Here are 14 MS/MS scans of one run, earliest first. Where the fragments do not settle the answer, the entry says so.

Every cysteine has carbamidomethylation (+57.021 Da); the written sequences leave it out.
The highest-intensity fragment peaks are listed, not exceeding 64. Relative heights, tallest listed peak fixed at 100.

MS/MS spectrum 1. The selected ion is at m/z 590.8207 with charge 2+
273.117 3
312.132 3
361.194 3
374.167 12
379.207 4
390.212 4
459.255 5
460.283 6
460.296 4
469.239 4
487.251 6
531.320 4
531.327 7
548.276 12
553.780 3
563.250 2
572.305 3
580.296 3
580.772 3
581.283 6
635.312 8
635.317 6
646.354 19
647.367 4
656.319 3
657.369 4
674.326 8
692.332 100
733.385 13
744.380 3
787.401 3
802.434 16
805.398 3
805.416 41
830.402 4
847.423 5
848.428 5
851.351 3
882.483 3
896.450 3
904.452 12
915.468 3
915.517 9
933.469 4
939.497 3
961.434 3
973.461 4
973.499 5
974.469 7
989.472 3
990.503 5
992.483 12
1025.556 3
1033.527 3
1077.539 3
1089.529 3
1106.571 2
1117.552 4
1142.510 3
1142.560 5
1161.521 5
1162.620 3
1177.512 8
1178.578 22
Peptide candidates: unidentified

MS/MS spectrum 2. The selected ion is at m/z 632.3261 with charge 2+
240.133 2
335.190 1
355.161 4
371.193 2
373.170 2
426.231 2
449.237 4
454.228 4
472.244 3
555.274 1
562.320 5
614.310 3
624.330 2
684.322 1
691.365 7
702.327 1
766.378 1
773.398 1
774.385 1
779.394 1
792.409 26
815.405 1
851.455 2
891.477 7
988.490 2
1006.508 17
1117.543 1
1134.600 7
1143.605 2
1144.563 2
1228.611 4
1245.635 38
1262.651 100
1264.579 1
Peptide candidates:
* EKN(deam)VTQ(deam)INTSK	99%
Assigned peaks:
240.133 2 b2-H2O
335.190 1 y3
355.161 4 b3-H2O
371.193 2 ?
373.170 2 b3
426.231 2 ?
449.237 4 y4
454.228 4 b4-H2O
472.244 3 b4
555.274 1 b5-H2O
562.320 5 y5
614.310 3 ?
624.330 2 ?
684.322 1 b6-H2O
691.365 7 y6
702.327 1 b6
766.378 1 ?
773.398 1 ?
774.385 1 y7-H2O
779.394 1 ?
792.409 26 y7
815.405 1 b7
851.455 2 ?
891.477 7 y8
988.490 2 y9-H2O
1006.508 17 y9
1117.543 1 b10
1134.600 7 y10
1143.605 2 ?
1144.563 2 ?
1228.611 4 ?
1245.635 38 ?
1262.651 100 ?
1264.579 1 ?

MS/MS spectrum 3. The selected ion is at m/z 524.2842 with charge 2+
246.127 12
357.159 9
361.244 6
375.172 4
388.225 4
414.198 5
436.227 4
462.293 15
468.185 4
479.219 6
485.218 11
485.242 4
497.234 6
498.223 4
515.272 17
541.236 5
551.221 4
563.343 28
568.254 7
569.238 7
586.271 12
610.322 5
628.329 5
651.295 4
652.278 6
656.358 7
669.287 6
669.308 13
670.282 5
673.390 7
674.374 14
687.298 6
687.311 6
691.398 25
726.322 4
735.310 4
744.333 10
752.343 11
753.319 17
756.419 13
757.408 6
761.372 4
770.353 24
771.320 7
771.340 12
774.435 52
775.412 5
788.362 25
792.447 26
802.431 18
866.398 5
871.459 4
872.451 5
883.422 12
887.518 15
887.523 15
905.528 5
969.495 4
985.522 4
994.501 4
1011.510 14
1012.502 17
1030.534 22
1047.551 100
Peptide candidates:
* CLT(-h2o)QTTTIK	90%
Assigned peaks:
246.127 12 a2
357.159 9 b3
361.244 6 y3
375.172 4 ?
388.225 4 ?
414.198 5 int(T(-h2o)QTT)
436.227 4 ?
462.293 15 y4
468.185 4 b4-NH3
479.219 6 ?
485.218 11 b4
485.242 4 ?
497.234 6 ?
498.223 4 ?
515.272 17 parent-H2O++
541.236 5 ?
551.221 4 ?
563.343 28 y5
568.254 7 b5-H2O
569.238 7 b5-NH3
586.271 12 b5
610.322 5 ?
628.329 5 ?
651.295 4 ?
652.278 6 ?
656.358 7 ?
669.287 6 ?
669.308 13 b6-H2O
670.282 5 b6-NH3
673.390 7 y6-H2O
674.374 14 y6-NH3
687.298 6 ?
687.311 6 b6
691.398 25 y6
726.322 4 ?
735.310 4 ?
744.333 10 ?
752.343 11 ?
753.319 17 ?
756.419 13 y7-H2O
757.408 6 y7-NH3
761.372 4 ?
770.353 24 b7-H2O
771.320 7 ?
771.340 12 b7-NH3
774.435 52 y7
775.412 5 ?
788.362 25 b7
792.447 26 ?
802.431 18 ?
866.398 5 ?
871.459 4 ?
872.451 5 ?
883.422 12 ?
887.518 15 y8
887.523 15 ?
905.528 5 ?
969.495 4 ?
985.522 4 ?
994.501 4 ?
1011.510 14 ?
1012.502 17 ?
1030.534 22 ?
1047.551 100 parent

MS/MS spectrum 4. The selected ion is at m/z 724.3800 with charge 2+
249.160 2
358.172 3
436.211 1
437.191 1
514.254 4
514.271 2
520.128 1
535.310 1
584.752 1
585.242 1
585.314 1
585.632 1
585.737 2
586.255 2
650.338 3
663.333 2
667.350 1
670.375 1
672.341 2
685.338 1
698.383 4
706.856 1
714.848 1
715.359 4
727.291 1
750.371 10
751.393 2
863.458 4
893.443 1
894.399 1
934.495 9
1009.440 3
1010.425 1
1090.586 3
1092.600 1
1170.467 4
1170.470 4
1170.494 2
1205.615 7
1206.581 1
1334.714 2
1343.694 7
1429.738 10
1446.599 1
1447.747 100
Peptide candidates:
* NKN(deam)GVAISNLSSSR	99%
Assigned peaks:
249.160 2 ?
358.172 3 b3
436.211 1 y4
437.191 1 ?
514.254 4 b5
514.271 2 ?
520.128 1 ?
535.310 1 ?
584.752 1 ?
585.242 1 ?
585.314 1 ?
585.632 1 ?
585.737 2 ?
586.255 2 ?
650.338 3 ?
663.333 2 y6
667.350 1 y13++
670.375 1 ?
672.341 2 ?
685.338 1 ?
698.383 4 b7
706.856 1 ?
714.848 1 ?
715.359 4 ?
727.291 1 ?
750.371 10 y7
751.393 2 ?
863.458 4 y8
893.443 1 ?
894.399 1 ?
934.495 9 y9
1009.440 3 ?
1010.425 1 ?
1090.586 3 y11
1092.600 1 ?
1170.467 4 ?
1170.470 4 ?
1170.494 2 ?
1205.615 7 y12
1206.581 1 ?
1334.714 2 ?
1343.694 7 ?
1429.738 10 ?
1446.599 1 ?
1447.747 100 parent

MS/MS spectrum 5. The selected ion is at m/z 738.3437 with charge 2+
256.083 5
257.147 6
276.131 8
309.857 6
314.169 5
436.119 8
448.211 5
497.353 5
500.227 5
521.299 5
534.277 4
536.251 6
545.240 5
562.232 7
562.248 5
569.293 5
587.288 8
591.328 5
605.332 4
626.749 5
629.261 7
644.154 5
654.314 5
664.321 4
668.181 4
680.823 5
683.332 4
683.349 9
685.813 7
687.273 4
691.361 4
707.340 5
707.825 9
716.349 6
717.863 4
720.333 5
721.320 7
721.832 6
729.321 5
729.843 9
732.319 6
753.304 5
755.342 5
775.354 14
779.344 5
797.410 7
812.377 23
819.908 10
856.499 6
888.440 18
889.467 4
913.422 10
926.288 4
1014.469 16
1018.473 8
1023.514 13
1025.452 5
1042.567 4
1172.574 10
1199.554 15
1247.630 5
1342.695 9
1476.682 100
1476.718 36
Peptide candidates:
* FQANTTGCYSVAR isolated at M+1	90%
Assigned peaks:
256.083 5 ?
257.147 6 ?
276.131 8 b2
309.857 6 ?
314.169 5 ?
436.119 8 ?
448.211 5 y8-H2O++
497.353 5 ?
500.227 5 ?
521.299 5 ?
534.277 4 ?
536.251 6 ?
545.240 5 b5-NH3
562.232 7 ?
562.248 5 ?
569.293 5 ?
587.288 8 ?
591.328 5 ?
605.332 4 ?
626.749 5 ?
629.261 7 ?
644.154 5 ?
654.314 5 ?
664.321 4 ?
668.181 4 ?
680.823 5 ?
683.332 4 ?
683.349 9 ?
685.813 7 ?
687.273 4 ?
691.361 4 ?
707.340 5 ?
707.825 9 ?
716.349 6 ?
717.863 4 ?
720.333 5 b7
721.320 7 ?
721.832 6 ?
729.321 5 parent-NH3++
729.843 9 ?
732.319 6 ?
753.304 5 ?
755.342 5 y6
775.354 14 ?
779.344 5 ?
797.410 7 ?
812.377 23 y7
819.908 10 ?
856.499 6 ?
888.440 18 ?
889.467 4 ?
913.422 10 y8
926.288 4 ?
1014.469 16 y9
1018.473 8 ?
1023.514 13 ?
1025.452 5 ?
1042.567 4 ?
1172.574 10 ?
1199.554 15 y11
1247.630 5 ?
1342.695 9 ?
1476.682 100 ?
1476.718 36 ?

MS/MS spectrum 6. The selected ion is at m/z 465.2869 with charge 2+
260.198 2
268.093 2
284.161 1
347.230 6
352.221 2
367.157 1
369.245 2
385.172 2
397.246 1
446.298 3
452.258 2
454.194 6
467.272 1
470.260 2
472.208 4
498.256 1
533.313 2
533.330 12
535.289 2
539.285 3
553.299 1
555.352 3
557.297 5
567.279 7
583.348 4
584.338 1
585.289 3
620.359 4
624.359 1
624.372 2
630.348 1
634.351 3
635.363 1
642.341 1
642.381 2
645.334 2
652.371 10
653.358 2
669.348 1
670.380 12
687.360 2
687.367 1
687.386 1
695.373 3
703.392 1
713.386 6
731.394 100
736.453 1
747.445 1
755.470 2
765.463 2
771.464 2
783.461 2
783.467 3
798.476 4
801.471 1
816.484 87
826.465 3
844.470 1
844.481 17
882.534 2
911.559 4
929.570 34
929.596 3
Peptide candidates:
* LIT(-h2o)SSVSLK	80%
* LITS(-h2o)SVSLK	5%
Assigned peaks for the first candidate:
260.198 2 y2
268.093 2 ?
284.161 1 int(IT(-h2o)S)
347.230 6 y3
352.221 2 ?
367.157 1 ?
369.245 2 ?
385.172 2 ?
397.246 1 b4
446.298 3 y4
452.258 2 ?
454.194 6 ?
467.272 1 ?
470.260 2 ?
472.208 4 ?
498.256 1 ?
533.313 2 ?
533.330 12 y5
535.289 2 ?
539.285 3 ?
553.299 1 ?
555.352 3 a6
557.297 5 ?
567.279 7 ?
583.348 4 b6
584.338 1 ?
585.289 3 ?
620.359 4 y6
624.359 1 ?
624.372 2 ?
630.348 1 ?
634.351 3 ?
635.363 1 ?
642.341 1 ?
642.381 2 a7
645.334 2 ?
652.371 10 b7-H2O
653.358 2 ?
669.348 1 ?
670.380 12 b7
687.360 2 ?
687.367 1 ?
687.386 1 ?
695.373 3 ?
703.392 1 y7
713.386 6 ?
731.394 100 ?
736.453 1 ?
747.445 1 ?
755.470 2 a8
765.463 2 b8-H2O
771.464 2 ?
783.461 2 b8
783.467 3 ?
798.476 4 y8-H2O
801.471 1 ?
816.484 87 y8
826.465 3 ?
844.470 1 ?
844.481 17 ?
882.534 2 ?
911.559 4 ?
929.570 34 parent
929.596 3 ?

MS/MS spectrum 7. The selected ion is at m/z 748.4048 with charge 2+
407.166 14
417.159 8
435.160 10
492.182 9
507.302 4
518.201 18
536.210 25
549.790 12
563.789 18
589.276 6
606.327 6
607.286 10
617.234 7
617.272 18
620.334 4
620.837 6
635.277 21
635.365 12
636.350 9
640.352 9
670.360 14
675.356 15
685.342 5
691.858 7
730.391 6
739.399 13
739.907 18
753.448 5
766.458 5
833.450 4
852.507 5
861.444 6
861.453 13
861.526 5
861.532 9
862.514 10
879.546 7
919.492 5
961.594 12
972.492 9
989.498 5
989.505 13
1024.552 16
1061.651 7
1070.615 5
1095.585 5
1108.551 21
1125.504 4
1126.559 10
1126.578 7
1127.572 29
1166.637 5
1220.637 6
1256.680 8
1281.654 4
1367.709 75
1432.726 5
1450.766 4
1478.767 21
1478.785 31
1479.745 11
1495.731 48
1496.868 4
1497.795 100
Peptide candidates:
* ITDAAGN(deam)VIHSAVAR	90%
Assigned peaks:
407.166 14 ?
417.159 8 ?
435.160 10 ?
492.182 9 ?
507.302 4 ?
518.201 18 ?
536.210 25 ?
549.790 12 ?
563.789 18 ?
589.276 6 ?
606.327 6 ?
607.286 10 ?
617.234 7 ?
617.272 18 ?
620.334 4 ?
620.837 6 ?
635.277 21 ?
635.365 12 ?
636.350 9 ?
640.352 9 y6
670.360 14 ?
675.356 15 ?
685.342 5 ?
691.858 7 y14++
730.391 6 ?
739.399 13 parent-H2O++
739.907 18 parent-H2O++ iso1
753.448 5 y7
766.458 5 ?
833.450 4 ?
852.507 5 y8
861.444 6 ?
861.453 13 ?
861.526 5 ?
861.532 9 ?
862.514 10 ?
879.546 7 ?
919.492 5 ?
961.594 12 ?
972.492 9 ?
989.498 5 ?
989.505 13 ?
1024.552 16 y10
1061.651 7 ?
1070.615 5 ?
1095.585 5 y11
1108.551 21 ?
1125.504 4 ?
1126.559 10 ?
1126.578 7 ?
1127.572 29 ?
1166.637 5 y12
1220.637 6 ?
1256.680 8 ?
1281.654 4 y13
1367.709 75 ?
1432.726 5 ?
1450.766 4 ?
1478.767 21 ?
1478.785 31 ?
1479.745 11 ?
1495.731 48 ?
1496.868 4 ?
1497.795 100 ?

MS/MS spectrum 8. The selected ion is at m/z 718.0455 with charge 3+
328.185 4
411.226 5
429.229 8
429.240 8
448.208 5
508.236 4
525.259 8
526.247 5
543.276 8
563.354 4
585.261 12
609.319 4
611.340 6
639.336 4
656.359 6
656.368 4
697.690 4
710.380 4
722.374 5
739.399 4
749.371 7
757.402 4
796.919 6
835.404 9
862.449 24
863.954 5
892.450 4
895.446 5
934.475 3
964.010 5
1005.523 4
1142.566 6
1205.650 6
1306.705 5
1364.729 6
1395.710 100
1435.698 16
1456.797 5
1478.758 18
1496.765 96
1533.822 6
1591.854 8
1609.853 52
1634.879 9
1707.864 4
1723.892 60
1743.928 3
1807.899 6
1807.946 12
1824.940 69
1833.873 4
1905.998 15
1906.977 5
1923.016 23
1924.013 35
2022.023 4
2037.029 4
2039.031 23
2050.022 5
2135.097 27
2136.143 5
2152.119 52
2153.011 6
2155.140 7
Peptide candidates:
* LDVTNLTPGVHAVHIHEKGD	99%
Assigned peaks:
328.185 4 b3
411.226 5 b4-H2O
429.229 8 b4
429.240 8 ?
448.208 5 y4
508.236 4 ?
525.259 8 b5-H2O
526.247 5 b5-NH3
543.276 8 b5
563.354 4 ?
585.261 12 y5
609.319 4 ?
611.340 6 ?
639.336 4 b6-NH3
656.359 6 b6
656.368 4 ?
697.690 4 ?
710.380 4 ?
722.374 5 ?
739.399 4 b7-H2O
749.371 7 ?
757.402 4 b7
796.919 6 y15-NH3++
835.404 9 y7
862.449 24 y16++
863.954 5 ?
892.450 4 ?
895.446 5 ?
934.475 3 y8
964.010 5 ?
1005.523 4 y9
1142.566 6 y10
1205.650 6 ?
1306.705 5 ?
1364.729 6 ?
1395.710 100 y13
1435.698 16 ?
1456.797 5 ?
1478.758 18 y14-H2O
1496.765 96 y14
1533.822 6 ?
1591.854 8 y15-H2O
1609.853 52 y15
1634.879 9 ?
1707.864 4 ?
1723.892 60 y16
1743.928 3 ?
1807.899 6 y17-NH3
1807.946 12 ?
1824.940 69 y17
1833.873 4 ?
1905.998 15 y18-H2O
1906.977 5 y18-NH3
1923.016 23 ?
1924.013 35 y18
2022.023 4 y19-NH3
2037.029 4 ?
2039.031 23 y19
2050.022 5 ?
2135.097 27 ?
2136.143 5 ?
2152.119 52 parent
2153.011 6 ?
2155.140 7 ?

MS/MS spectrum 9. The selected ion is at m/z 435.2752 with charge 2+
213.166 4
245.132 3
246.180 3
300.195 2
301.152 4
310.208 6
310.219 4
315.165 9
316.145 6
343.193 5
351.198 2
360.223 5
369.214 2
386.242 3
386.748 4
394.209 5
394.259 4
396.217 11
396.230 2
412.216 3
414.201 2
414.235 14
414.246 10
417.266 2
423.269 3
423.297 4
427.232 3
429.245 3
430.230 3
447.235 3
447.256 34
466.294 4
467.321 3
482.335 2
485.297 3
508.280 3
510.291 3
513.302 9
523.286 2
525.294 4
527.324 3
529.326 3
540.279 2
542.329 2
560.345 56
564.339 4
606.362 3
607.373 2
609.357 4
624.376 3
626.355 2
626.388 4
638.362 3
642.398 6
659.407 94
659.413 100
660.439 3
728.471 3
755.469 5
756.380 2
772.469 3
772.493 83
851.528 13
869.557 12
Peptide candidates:
* PLVLSNVK	99%
Assigned peaks:
213.166 4 ?
245.132 3 ?
246.180 3 y2
300.195 2 ?
301.152 4 int(SNV)
310.208 6 b3
310.219 4 ?
315.165 9 int(LSN)
316.145 6 ?
343.193 5 y3-NH3
351.198 2 ?
360.223 5 y3
369.214 2 ?
386.242 3 ?
386.748 4 y7++
394.209 5 ?
394.259 4 ?
396.217 11 ?
396.230 2 ?
412.216 3 ?
414.201 2 ?
414.235 14 int(VLSN)
414.246 10 ?
417.266 2 ?
423.269 3 ?
423.297 4 b4
427.232 3 ?
429.245 3 y4-H2O
430.230 3 y4-NH3
447.235 3 ?
447.256 34 y4
466.294 4 ?
467.321 3 ?
482.335 2 ?
485.297 3 ?
508.280 3 ?
510.291 3 ?
513.302 9 ?
523.286 2 ?
525.294 4 ?
527.324 3 ?
529.326 3 ?
540.279 2 ?
542.329 2 y5-H2O
560.345 56 y5
564.339 4 ?
606.362 3 b6-H2O
607.373 2 ?
609.357 4 ?
624.376 3 b6
626.355 2 ?
626.388 4 ?
638.362 3 ?
642.398 6 ?
659.407 94 y6
659.413 100 ?
660.439 3 ?
728.471 3 ?
755.469 5 y7-NH3
756.380 2 ?
772.469 3 ?
772.493 83 y7
851.528 13 ?
869.557 12 ?

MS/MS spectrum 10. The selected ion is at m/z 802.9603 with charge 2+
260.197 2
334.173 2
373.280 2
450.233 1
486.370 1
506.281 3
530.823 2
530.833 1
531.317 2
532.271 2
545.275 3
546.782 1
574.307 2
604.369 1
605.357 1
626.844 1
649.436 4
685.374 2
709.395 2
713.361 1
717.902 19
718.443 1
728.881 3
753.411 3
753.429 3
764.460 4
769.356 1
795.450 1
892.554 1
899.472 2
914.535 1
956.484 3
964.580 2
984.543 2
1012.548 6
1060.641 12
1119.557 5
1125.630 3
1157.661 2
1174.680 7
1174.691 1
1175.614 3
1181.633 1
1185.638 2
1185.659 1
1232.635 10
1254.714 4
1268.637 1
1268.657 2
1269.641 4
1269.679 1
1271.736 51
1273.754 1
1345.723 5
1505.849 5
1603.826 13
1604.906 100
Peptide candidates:
* VAYPNPAKDYLIIK	99%
Assigned peaks:
260.197 2 y2
334.173 2 b3
373.280 2 y3
450.233 1 ?
486.370 1 y4
506.281 3 ?
530.823 2 y9++
530.833 1 ?
531.317 2 ?
532.271 2 ?
545.275 3 b5
546.782 1 ?
574.307 2 ?
604.369 1 ?
605.357 1 ?
626.844 1 ?
649.436 4 y5
685.374 2 ?
709.395 2 y12-NH3++
713.361 1 b7
717.902 19 y12++
718.443 1 ?
728.881 3 ?
753.411 3 ?
753.429 3 y13++
764.460 4 y6
769.356 1 ?
795.450 1 ?
892.554 1 y7
899.472 2 ?
914.535 1 ?
956.484 3 b9
964.580 2 ?
984.543 2 ?
1012.548 6 ?
1060.641 12 y9
1119.557 5 b10
1125.630 3 ?
1157.661 2 y10-NH3
1174.680 7 y10
1174.691 1 ?
1175.614 3 ?
1181.633 1 ?
1185.638 2 ?
1185.659 1 ?
1232.635 10 b11
1254.714 4 y11-NH3
1268.637 1 ?
1268.657 2 ?
1269.641 4 ?
1269.679 1 ?
1271.736 51 y11
1273.754 1 ?
1345.723 5 b12
1505.849 5 y13
1603.826 13 ?
1604.906 100 parent

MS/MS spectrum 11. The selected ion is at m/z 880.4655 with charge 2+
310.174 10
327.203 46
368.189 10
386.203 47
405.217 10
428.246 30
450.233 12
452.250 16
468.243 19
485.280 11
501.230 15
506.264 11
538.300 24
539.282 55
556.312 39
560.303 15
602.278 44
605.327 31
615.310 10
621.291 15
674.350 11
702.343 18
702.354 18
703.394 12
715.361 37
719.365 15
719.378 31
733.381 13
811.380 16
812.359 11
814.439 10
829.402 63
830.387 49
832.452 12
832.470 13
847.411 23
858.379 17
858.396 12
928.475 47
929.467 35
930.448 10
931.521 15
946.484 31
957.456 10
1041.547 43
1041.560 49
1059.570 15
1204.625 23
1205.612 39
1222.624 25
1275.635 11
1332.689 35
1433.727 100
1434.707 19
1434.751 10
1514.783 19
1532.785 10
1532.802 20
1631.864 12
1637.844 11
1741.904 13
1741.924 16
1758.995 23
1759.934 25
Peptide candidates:
* NLVTGAYLVNITDE(-h2o)AGK	75%
* NLVTGAYLVNITD(-h2o)EAGK	10%
Assigned peaks for the first candidate:
310.174 10 b3-NH3
327.203 46 b3
368.189 10 y4-H2O
386.203 47 y4
405.217 10 int(GAYL)
428.246 30 b4
450.233 12 ?
452.250 16 ?
468.243 19 b5-NH3
485.280 11 b5
501.230 15 y5
506.264 11 ?
538.300 24 b6-H2O
539.282 55 b6-NH3
556.312 39 b6
560.303 15 ?
602.278 44 y6
605.327 31 ?
615.310 10 ?
621.291 15 ?
674.350 11 ?
702.343 18 b7-NH3
702.354 18 ?
703.394 12 ?
715.361 37 y7
719.365 15 ?
719.378 31 b7
733.381 13 ?
811.380 16 y8-H2O
812.359 11 ?
814.439 10 b8-H2O
829.402 63 y8
830.387 49 ?
832.452 12 b8
832.470 13 ?
847.411 23 ?
858.379 17 ?
858.396 12 ?
928.475 47 y9
929.467 35 ?
930.448 10 ?
931.521 15 b9
946.484 31 ?
957.456 10 ?
1041.547 43 ?
1041.560 49 y10
1059.570 15 ?
1204.625 23 y11
1205.612 39 ?
1222.624 25 ?
1275.635 11 y12
1332.689 35 y13
1433.727 100 y14
1434.707 19 ?
1434.751 10 ?
1514.783 19 y15-H2O
1532.785 10 ?
1532.802 20 y15
1631.864 12 ?
1637.844 11 ?
1741.904 13 ?
1741.924 16 ?
1758.995 23 ?
1759.934 25 parent

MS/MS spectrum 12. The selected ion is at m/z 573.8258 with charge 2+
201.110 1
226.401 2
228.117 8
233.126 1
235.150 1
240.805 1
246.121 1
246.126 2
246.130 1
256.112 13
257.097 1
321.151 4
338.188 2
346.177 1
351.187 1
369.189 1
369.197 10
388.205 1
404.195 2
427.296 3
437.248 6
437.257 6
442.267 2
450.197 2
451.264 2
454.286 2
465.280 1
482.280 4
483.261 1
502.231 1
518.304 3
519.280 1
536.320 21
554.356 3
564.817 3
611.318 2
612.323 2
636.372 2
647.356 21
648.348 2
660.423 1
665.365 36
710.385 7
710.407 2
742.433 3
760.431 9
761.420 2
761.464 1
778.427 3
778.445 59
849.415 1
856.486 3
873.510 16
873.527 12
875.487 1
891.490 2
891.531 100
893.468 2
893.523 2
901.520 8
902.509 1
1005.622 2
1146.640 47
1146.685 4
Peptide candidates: none found

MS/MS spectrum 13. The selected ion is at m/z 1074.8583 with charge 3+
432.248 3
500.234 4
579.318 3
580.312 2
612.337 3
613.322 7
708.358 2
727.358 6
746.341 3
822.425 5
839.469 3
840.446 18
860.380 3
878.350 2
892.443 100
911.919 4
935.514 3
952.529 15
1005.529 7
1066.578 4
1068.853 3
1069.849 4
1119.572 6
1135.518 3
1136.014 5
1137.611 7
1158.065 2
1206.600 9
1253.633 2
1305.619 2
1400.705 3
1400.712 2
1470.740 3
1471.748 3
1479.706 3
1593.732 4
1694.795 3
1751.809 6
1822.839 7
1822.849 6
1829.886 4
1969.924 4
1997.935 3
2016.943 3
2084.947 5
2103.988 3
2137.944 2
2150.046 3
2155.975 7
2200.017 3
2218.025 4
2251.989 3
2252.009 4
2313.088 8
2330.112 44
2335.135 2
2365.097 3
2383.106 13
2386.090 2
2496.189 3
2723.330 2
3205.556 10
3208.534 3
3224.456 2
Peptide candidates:
* IEQ(deam)QINILNADFAGTNSDASNIPSEFDAVK	55%
* IEQQ(deam)INILNADFAGTNSDASNIPSEFDAVK	45%
Assigned peaks for the first candidate:
432.248 3 y4
500.234 4 b4
579.318 3 y5
580.312 2 ?
612.337 3 ?
613.322 7 b5
708.358 2 y6
727.358 6 b6
746.341 3 ?
822.425 5 b7-H2O
839.469 3 ?
840.446 18 b7
860.380 3 ?
878.350 2 ?
892.443 100 y8
911.919 4 y18++
935.514 3 b8-H2O
952.529 15 ?
1005.529 7 y9
1066.578 4 ?
1068.853 3 parent-H2O+++
1069.849 4 ?
1119.572 6 y10
1135.518 3 y22++
1136.014 5 y22++ iso1
1137.611 7 ?
1158.065 2 ?
1206.600 9 y11
1253.633 2 b11
1305.619 2 y25++
1400.705 3 b12
1400.712 2 ?
1470.740 3 ?
1471.748 3 b13
1479.706 3 y14
1593.732 4 y15
1694.795 3 y16
1751.809 6 y17
1822.839 7 ?
1822.849 6 y18
1829.886 4 ?
1969.924 4 y19
1997.935 3 ?
2016.943 3 b19
2084.947 5 y20
2103.988 3 b20
2137.944 2 y21-H2O
2150.046 3 ?
2155.975 7 y21
2200.017 3 b21-H2O
2218.025 4 b21
2251.989 3 ?
2252.009 4 y22-H2O
2313.088 8 b22-H2O
2330.112 44 ?
2335.135 2 ?
2365.097 3 y23-H2O
2383.106 13 y23
2386.090 2 ?
2496.189 3 y24
2723.330 2 y26
3205.556 10 ?
3208.534 3 ?
3224.456 2 ?

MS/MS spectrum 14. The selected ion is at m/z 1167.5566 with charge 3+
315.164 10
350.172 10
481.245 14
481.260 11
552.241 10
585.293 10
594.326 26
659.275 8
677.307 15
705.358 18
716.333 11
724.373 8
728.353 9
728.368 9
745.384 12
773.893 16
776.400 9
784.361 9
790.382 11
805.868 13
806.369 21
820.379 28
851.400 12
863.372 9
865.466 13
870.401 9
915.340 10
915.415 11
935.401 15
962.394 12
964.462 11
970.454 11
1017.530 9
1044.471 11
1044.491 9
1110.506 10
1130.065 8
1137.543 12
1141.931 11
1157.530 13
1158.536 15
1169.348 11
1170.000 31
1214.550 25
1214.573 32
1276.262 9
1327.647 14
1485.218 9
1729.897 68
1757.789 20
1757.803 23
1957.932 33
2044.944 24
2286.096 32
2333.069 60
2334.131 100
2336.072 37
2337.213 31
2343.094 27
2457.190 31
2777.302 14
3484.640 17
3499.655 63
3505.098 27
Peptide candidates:
* SYVGQGLDDPNSTIYFSISQLGLSSM(ox)EIYGNK isolated at M+1	80%
* SYVGQGLDDPNSTIYFSISQ(deam)LGLSSM(ox)EIYGNK	5%
Assigned peaks for the first candidate:
315.164 10 ?
350.172 10 b3
481.245 14 y4
481.260 11 ?
552.241 10 ?
585.293 10 ?
594.326 26 y5
659.275 8 ?
677.307 15 ?
705.358 18 b7
716.333 11 ?
724.373 8 ?
728.353 9 ?
728.368 9 y13++
745.384 12 ?
773.893 16 ?
776.400 9 ?
784.361 9 ?
790.382 11 ?
805.868 13 ?
806.369 21 ?
820.379 28 b8
851.400 12 ?
863.372 9 ?
865.466 13 ?
870.401 9 y7
915.340 10 ?
915.415 11 ?
935.401 15 b9
962.394 12 ?
964.462 11 ?
970.454 11 ?
1017.530 9 ?
1044.471 11 y9
1044.491 9 ?
1110.506 10 ?
1130.065 8 ?
1137.543 12 ?
1141.931 11 ?
1157.530 13 y10
1158.536 15 y10 iso1
1169.348 11 ?
1170.000 31 ?
1214.550 25 ?
1214.573 32 y11
1276.262 9 ?
1327.647 14 y12
1485.218 9 ?
1729.897 68 ?
1757.789 20 ?
1757.803 23 b16
1957.932 33 b18
2044.944 24 b19
2286.096 32 b21
2333.069 60 ?
2334.131 100 ?
2336.072 37 ?
2337.213 31 ?
2343.094 27 b22
2457.190 31 ?
2777.302 14 b26
3484.640 17 ?
3499.655 63 parent
3505.098 27 ?

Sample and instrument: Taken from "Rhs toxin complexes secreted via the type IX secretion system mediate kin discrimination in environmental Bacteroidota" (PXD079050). Species: Chryseobacterium nematophagum. Sample details: material: culture supernatant (secreted proteins); genotype: wild type; time: overnight culture; extract: TCA precipitation. Protein digestion was performed with trypsin. MS used: timsTOF HT.